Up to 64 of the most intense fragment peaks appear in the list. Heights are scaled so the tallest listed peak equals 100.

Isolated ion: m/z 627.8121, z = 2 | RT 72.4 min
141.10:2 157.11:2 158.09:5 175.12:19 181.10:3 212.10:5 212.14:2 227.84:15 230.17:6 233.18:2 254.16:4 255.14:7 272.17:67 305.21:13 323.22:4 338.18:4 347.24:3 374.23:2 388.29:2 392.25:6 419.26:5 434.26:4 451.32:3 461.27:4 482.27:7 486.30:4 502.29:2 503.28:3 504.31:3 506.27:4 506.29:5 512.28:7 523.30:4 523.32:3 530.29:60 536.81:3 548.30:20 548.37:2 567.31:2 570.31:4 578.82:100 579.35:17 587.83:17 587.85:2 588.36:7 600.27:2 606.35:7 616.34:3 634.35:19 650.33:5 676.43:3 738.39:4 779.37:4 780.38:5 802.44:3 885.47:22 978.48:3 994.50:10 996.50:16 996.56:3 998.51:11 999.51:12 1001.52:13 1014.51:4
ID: (+304.21)-NSQPAT(+79.97)PR (very strong, 99%)
Mods: a TMTpro tag on the N-terminus and phosphorylation on T6
Mass error: +0.5 ppm
Matched intensity: 47%
Bonds covered: 6 of 7
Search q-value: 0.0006
Taxon: Homo sapiens
Measured neutral mass: 1253.610 Da
Fragment ions:
141.10 2 ?
157.11 2 y(1)-H2O+
158.09 5 y(1)-NH3+
175.12 19 y(1)+
181.10 3 ?
212.10 5 ?
212.14 2 ?
227.84 15 ?
230.17 6 ?
233.18 2 ?
254.16 4 y(2)-H2O+
255.14 7 y(2)-NH3+
272.17 67 y(2)+
305.21 13 tag ion
323.22 4 ?
338.18 4 ?
347.24 3 ?
374.23 2 ?
388.29 2 ?
392.25 6 ?
419.26 5 b(1)+
434.26 4 ?
451.32 3 ?
461.27 4 ?
482.27 7 ?
486.30 4 ?
502.29 2 ?
503.28 3 ?
504.31 3 ?
506.27 4 ?
506.29 5 b(2)+
512.28 7 ?
523.30 4 y(5)-H3PO4+
523.32 3 ?
530.29 60 ?
536.81 3 ?
548.30 20 ?
548.37 2 ?
567.31 2 ?
570.31 4 ?
578.82 100 precursor-H3PO4++
579.35 17 ?
587.83 17 ?
587.85 2 ?
588.36 7 ?
600.27 2 ?
606.35 7 a(3)+
616.34 3 b(3)-H2O+
634.35 19 b(3)+
650.33 5 ?
676.43 3 ?
738.39 4 y(7)-H3PO4+
779.37 4 ?
780.38 5 ?
802.44 3 b(5)+
885.47 22 b(6)-H3PO4+
978.48 3 ?
994.50 10 ?
996.50 16 ?
996.56 3 ?
998.51 11 ?
999.51 12 ?
1001.52 13 ?
1014.51 4 ?

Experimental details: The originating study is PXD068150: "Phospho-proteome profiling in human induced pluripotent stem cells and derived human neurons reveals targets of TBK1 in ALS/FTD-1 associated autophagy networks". Derived from Homo sapiens. Cell pellets lysed in guanidine HCl, reduced, alkylated, LysC/trypsin digested, TMTpro 18-plex labelled and pooled; TiO2 phosphopeptide enrichment with flow-through kept; high-pH reversed-phase fractionation; Orbitrap LC-MS/MS with HCD MS2. Conditions of this sample: method: TMTpro 18-plex, Orbitrap HCD MS2. The sample was digested using trypsin. These are HCD spectra.